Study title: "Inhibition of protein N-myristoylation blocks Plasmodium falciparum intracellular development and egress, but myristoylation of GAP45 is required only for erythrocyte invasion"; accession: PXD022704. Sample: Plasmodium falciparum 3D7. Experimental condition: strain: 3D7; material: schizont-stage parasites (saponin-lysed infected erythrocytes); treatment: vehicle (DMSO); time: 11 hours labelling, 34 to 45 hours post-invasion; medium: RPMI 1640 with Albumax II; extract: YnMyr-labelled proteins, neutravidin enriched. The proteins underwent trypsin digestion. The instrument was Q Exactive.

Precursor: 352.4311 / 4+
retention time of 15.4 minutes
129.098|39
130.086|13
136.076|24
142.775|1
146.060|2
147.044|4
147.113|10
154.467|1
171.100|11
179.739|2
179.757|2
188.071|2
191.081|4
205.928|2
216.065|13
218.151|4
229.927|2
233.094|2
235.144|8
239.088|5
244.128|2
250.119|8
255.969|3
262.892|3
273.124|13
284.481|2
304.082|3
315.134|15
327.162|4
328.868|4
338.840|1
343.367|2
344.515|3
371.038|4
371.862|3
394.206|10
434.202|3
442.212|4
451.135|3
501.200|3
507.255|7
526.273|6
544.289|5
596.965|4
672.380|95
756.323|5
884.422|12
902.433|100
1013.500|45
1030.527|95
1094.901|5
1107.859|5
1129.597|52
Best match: NYVKDDNRPSAK 0.99
Share of listed intensity explained: 70%; Neutral mass: 1405.695 Da; Residues whose order the peaks leave open: N1-Y2, N7-S10
What each peak is: [(902.433, "y(8)"), (672.380, "y(6)"), (1030.527, "y(9)"), (1129.597, "y(10)"), (1013.500, "y(9)-17"), (136.076, "Y immonium"), (130.086, "y(1)-17"), (884.422, "y(8)-18"), (147.113, "y(1)"), (394.206, "y(7)(2+)"), (250.119, "a(2)"), (507.255, "y(9)-17(2+)"), (218.151, "y(2)"), (244.128, "internal-KD")]